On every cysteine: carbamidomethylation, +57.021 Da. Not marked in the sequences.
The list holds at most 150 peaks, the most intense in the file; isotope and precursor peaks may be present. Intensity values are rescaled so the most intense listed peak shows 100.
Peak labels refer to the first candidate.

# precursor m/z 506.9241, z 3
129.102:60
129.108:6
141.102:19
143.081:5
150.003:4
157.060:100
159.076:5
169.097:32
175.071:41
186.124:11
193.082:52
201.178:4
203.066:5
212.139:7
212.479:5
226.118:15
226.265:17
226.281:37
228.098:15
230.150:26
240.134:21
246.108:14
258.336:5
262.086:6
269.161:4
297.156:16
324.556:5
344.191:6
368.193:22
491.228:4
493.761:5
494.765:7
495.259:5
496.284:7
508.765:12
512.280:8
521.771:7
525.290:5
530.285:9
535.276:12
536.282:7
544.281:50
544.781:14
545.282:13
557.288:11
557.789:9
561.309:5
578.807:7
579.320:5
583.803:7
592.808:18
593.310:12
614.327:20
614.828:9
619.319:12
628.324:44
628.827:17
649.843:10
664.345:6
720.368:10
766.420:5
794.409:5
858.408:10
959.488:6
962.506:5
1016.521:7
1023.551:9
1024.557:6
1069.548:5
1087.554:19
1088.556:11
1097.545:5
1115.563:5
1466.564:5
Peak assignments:
* 175.071 = y2-H2O
* 193.082 = y2
* 212.139 = b2-H2O
* 226.118 = internal-PGA
* 230.150 = b2
* 240.134 = internal-AAP
* 246.108 = y3-H2O
* 297.156 = internal-PGAA
* 344.191 = b3
* 368.193 = internal-PGAAA
* 491.228 = b4
* 508.765 = b10++
* 535.276 = b11-H2O++
* 544.281 = b11++
* 544.781 = b11++ isotope
* 545.282 = b11++ 2nd isotope
* 583.803 = b12-H2O++
* 592.808 = b12++
* 593.310 = b12++ isotope
* 619.319 = b13-H2O++
* 628.324 = b13++
* 628.827 = b13++ isotope
* 720.368 = b6
* 1016.521 = b10
* 1023.551 = b11-CH4SO
* 1024.557 = b11-CH4SO isotope
* 1069.548 = b11-H2O
* 1087.554 = b11
* 1088.556 = b11 isotope
Putative IDs:
#1 TKNM[Oxidation]TKPGAAAPAASS - 0.98
Formula: C62H107N19O23S | Error: -0.2 ppm | Backbone bonds with an ion: 9 of 15 | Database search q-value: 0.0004 | Species: Chlamydomonas reinhardtii

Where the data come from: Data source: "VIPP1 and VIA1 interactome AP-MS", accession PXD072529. Species listed for the study: Synechocystis sp. PCC 6803 and Chlamydomonas reinhardtii. The sample: extract: co-immunoprecipitation eluate, in-gel trypsin digest. Protease used: trypsin. Precursors were fragmented using HCD.